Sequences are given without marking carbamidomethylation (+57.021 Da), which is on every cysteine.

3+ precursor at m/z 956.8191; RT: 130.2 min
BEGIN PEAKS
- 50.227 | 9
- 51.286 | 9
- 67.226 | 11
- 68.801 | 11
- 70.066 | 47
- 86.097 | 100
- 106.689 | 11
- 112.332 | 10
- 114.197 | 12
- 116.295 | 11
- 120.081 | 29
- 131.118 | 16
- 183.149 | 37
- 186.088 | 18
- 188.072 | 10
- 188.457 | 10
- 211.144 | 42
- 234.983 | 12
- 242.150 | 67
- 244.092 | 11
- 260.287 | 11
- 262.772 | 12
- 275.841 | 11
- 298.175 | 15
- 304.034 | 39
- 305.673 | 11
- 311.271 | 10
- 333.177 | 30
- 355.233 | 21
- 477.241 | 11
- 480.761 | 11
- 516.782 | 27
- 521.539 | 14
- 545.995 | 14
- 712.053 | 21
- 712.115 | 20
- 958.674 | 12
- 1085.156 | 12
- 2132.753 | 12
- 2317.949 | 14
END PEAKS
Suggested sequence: LQLSSTDYGSFLANEPLPLSTSTIADK (low)
Assignments:
  333.177 y3 +ADK
  516.782 y10 2+
  242.150 b2 +LQ
  355.233 b3 +L
  298.175 internal-PLS
  70.066 immonium P
  86.097 immonium L/I
  120.081 immonium F

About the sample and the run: The sample was prepared from Cryptococcus neoformans VNI. Experimental condition: strain: clinical isolate 2807 (VNI); material: cytoplasmic protein extract of yeast cells; medium: minimal medium. For digestion, trypsin was used. Spectra were acquired on Q Exactive HF.